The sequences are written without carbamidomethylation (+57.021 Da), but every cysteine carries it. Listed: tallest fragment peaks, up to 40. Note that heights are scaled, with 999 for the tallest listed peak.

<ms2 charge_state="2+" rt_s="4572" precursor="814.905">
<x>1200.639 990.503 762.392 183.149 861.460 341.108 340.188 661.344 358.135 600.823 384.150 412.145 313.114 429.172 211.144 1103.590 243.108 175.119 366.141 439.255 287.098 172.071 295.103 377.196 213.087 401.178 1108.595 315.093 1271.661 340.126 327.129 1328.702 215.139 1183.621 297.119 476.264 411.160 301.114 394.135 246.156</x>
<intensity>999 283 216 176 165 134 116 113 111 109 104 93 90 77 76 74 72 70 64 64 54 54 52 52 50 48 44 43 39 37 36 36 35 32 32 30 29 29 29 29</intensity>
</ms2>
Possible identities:
* ADNGAPIEVTGQVMAR (0.99)
PTMs: none
Formula: C67H113N21O24S
Monoisotopic mass: 1627.7988 Da
Intensity explained: 85%
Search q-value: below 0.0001
Precursor neutral mass: 1627.795 Da
Peaks accounted for: [(172.07, "int. NG"), (175.12, "y(1)"), (183.15, "int. PI-28"), (211.14, "int. PI"), (243.11, "int. NGA"), (246.16, "y(2)"), (287.10, "int. DNG"), (301.11, "b(3)"), (340.13, "b(4)-18"), (340.19, "int. PIE"), (341.11, "b(4)-17"), (358.14, "b(4)"), (377.20, "y(3)"), (401.18, "a(5)"), (411.16, "b(5)-18"), (412.15, "b(5)-17"), (429.17, "b(5)"), (439.26, "int. PIEV"), (476.26, "y(4)"), (600.82, "y(11)(2+)"), (661.34, "y(6)"), (762.39, "y(7)"), (861.46, "y(8)"), (990.50, "y(9)"), (1103.59, "y(10)"), (1183.62, "y(11)-17"), (1200.64, "y(11)"), (1328.70, "y(13)")]

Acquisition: The study's record names Alteromonas macleodii and Ruegeria pomeroyi DSS-3. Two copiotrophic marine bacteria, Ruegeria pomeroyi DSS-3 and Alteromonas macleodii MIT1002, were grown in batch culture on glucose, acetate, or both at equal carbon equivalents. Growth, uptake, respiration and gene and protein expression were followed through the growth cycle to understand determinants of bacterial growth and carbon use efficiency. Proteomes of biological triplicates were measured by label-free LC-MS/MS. The sample: strain: DSS-3; material: cells; medium: acetate. The proteins had been digested by trypsin. Spectra from Orbitrap Fusion.